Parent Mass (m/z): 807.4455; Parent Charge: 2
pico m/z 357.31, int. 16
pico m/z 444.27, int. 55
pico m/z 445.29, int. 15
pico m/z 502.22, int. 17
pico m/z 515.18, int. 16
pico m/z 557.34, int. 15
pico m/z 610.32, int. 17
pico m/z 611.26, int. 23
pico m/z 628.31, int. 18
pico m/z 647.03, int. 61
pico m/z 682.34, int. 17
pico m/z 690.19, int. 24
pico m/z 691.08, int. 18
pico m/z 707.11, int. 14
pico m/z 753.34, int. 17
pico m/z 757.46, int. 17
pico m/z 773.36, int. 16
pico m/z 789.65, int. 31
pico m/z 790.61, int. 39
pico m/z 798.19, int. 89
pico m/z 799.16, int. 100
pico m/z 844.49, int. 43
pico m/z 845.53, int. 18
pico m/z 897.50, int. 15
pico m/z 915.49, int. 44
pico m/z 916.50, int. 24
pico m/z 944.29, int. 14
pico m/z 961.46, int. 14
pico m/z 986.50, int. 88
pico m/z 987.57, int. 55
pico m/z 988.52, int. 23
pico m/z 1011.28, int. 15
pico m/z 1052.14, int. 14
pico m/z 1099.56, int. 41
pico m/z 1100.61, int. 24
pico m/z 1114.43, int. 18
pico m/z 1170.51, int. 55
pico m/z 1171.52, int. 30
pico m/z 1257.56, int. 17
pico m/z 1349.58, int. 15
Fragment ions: y3 (357.31), y5 (557.34), y7 (757.46), y8 (844.49), y9 (915.49), y10 (986.50), y11 (1099.56), y14^2 (707.11), b5 (515.18), b6 (628.31), b10 (944.29), b13 (1257.56), y9-H2O (897.50), b6-H2O (610.32), b6-NH3 (611.26), b7-NH3 (682.34), b8-NH3 (753.34), y4 or b4 (444.27), y12 or b12 (1170.51), parent-H2O^2 (798.19), y8 13C (845.53), y9 13C (916.50), y10 13C (987.57), y11 13C (1100.61)
Best candidate: NSQNAIAASSILSPLK
ID confidence: high
Competing matches: none found
Modifications: none
Formula: C69H120N20O24
Calculated monoisotopic mass: 1612.8784 Da
Bond coverage: 9 of 15
Observed mass: 1612.876 Da
Stretches of unproven order: N1-S2, Q3-A5, L12-S13, P14-K16

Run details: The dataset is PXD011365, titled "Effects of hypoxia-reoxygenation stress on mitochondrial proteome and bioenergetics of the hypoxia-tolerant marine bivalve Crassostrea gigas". Material from Magallana gigas was analysed. Sample conditions: material: gill mitochondria; extract: phosphoprotein-enriched mitochondrial proteins. Digest: trypsin. The fragment scans are low resolution (about ±0.5 m/z).